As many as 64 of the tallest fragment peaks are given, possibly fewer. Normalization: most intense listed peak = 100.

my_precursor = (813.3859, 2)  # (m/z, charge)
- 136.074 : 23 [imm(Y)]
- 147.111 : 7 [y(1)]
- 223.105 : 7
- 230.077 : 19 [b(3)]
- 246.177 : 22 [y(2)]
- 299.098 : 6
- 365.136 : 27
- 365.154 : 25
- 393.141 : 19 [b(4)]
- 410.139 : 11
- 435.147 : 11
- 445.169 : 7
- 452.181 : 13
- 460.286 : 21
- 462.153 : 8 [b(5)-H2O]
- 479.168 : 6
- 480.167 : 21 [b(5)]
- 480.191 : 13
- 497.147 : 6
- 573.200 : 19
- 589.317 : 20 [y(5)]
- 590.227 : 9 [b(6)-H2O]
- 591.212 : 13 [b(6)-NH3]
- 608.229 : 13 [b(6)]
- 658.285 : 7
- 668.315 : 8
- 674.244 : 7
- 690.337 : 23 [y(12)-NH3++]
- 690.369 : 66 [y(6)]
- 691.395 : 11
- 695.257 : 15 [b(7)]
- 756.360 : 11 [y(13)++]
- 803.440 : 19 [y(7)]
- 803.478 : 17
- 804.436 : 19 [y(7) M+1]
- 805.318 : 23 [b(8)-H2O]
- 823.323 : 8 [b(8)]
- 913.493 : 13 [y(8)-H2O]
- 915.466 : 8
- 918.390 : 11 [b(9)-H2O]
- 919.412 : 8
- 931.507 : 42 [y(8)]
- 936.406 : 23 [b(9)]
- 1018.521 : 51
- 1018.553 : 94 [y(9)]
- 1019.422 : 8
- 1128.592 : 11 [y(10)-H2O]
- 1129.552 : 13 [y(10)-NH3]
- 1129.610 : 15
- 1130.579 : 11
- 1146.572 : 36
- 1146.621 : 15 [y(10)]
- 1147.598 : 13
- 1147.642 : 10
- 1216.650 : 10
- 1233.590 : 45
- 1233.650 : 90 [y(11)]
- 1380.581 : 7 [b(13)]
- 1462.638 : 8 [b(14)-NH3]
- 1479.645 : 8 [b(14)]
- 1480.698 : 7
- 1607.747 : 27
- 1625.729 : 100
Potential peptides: {"GGDYSQSQLTEDVVK": "very strong"}
Modifications: none; Calculated mass: 1624.7580 Da; Error: -0.5 ppm; Intensity explained: 55%; Bonds covered: 11 of 14; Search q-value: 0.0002; Protein match: Uncharacterized protein (D915_004263, A0A2H1C5M7); Protein positions: 152-166; Protein's organism: Fasciola hepatica

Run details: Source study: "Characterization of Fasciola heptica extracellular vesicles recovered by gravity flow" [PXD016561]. The specimen is from Fasciola hepatica. Sample conditions: material: extracellular vesicles from excretory-secretory products; time: adult stage, 5 h culture; extract: gravity flow dialysis isolation. For digestion, trypsin was used.